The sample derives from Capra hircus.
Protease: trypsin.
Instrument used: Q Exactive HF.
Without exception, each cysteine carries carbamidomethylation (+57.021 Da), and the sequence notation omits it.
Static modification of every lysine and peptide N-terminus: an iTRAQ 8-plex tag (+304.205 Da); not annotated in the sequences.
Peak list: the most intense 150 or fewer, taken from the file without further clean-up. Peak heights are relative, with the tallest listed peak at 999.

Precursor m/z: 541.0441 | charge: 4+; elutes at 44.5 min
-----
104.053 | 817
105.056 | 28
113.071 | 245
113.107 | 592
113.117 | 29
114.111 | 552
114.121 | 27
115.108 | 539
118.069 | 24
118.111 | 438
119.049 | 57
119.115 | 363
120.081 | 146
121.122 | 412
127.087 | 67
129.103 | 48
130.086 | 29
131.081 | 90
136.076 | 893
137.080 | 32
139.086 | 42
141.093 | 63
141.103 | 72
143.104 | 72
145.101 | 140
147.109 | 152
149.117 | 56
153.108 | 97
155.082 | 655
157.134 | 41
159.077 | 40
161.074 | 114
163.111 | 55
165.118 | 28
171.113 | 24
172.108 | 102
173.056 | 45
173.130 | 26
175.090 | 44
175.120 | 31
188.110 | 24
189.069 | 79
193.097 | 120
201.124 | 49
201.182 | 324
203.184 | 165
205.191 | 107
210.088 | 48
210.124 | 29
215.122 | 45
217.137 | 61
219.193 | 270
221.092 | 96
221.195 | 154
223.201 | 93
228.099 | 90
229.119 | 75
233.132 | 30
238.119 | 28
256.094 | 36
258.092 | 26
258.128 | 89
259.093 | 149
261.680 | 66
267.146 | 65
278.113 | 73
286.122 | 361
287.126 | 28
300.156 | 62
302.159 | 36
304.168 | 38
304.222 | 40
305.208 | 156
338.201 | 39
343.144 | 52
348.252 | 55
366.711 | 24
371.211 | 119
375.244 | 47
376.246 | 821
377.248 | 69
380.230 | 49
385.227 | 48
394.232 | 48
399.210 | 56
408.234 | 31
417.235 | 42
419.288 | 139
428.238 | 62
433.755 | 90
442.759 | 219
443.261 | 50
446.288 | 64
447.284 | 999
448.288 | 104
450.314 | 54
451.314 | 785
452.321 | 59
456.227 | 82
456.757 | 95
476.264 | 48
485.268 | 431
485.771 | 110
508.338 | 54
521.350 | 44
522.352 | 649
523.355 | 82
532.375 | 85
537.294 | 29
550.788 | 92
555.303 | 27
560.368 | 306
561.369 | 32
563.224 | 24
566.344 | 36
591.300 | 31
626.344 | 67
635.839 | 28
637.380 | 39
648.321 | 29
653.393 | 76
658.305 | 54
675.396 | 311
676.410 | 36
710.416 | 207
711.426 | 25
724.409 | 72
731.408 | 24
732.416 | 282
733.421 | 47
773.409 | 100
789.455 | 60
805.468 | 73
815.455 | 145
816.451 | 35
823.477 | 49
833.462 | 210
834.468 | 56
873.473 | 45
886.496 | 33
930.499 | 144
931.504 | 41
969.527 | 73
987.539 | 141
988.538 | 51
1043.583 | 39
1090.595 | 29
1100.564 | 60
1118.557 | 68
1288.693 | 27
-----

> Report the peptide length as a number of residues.
Residue count: 16.

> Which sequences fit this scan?
AALDGTPGMIGYGMAK
Match confidence: near certain

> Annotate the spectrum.
M immonium = 104.05, M immonium M+1 = 105.06, reporter = 113.11, reporter = 113.12, reporter = 114.11, reporter = 114.12, reporter = 115.11, reporter = 118.11, reporter = 119.12, reporter = 121.12, int PG-CO = 127.09, int GT-CO = 131.08, Y immonium = 136.08, Y immonium M+1 = 137.08, int PG = 155.08, int GT = 159.08, int GM-CO = 161.07, int IG = 171.11, int DG = 173.06, int GM = 189.07, int GY-CO = 193.10, int LD-CO = 201.12, int GY = 221.09, int LD = 229.12, y2 2+ = 261.68, int GYG = 278.11, int PGM = 286.12, int PGM M+1 = 287.13, int ALD = 300.16, a1 = 348.25, b1 = 376.25, b1 M+1 = 377.25, a2 = 419.29, b2 = 447.28, b2 M+1 = 448.29, y1 = 451.31, y1 M+1 = 452.32, int PGMIG = 456.23, y2 = 522.35, y2 M+1 = 523.36, a3 = 532.38, b3 = 560.37, b3 M+1 = 561.37, y3 = 653.39, b4 = 675.40, y4 = 710.42, b5 = 732.42, b5 M+1 = 733.42, a6 = 805.47, b6-H2O = 815.46, b6-H2O M+1 = 816.45, b6 = 833.46, b6 M+1 = 834.47, y5 = 873.47, y6 = 930.50, y6 M+1 = 931.50, b8-H2O = 969.53, b8 = 987.54, b8 M+1 = 988.54, y7 = 1043.58, b9-H2O = 1100.56, b11 = 1288.69